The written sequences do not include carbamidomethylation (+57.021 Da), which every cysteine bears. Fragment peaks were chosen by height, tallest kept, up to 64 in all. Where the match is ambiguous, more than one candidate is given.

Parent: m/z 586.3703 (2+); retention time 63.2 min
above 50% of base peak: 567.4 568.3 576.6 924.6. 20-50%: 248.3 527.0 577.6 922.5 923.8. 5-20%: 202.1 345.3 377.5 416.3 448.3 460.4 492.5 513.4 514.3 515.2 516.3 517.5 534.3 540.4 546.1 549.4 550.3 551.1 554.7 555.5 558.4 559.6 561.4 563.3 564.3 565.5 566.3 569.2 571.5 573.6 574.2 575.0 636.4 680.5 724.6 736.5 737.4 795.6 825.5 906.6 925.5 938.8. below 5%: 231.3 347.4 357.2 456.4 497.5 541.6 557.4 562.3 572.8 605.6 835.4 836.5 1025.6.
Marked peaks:
b(2)-NH3	231.3
b(2)	248.3
b(4)	492.5
y(5)-H2O	549.4
y(5)	567.4
y(6)	680.5
y(7)	795.6
y(8)-H2O	906.6
y(8)	924.6
y(8) isotope	925.5
Candidate: LK[+6.0201]EDILTISK[+6.0201] (0.45); alternatively something unlisted (0.55)

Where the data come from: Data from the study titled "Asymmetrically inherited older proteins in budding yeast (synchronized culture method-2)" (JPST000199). The sample was prepared from Saccharomyces cerevisiae. Proteins were subjected to digestion with trypsin. The instrument was LTQ Orbitrap. Low-resolution MS/MS; allow 0.5 m/z on fragment masses.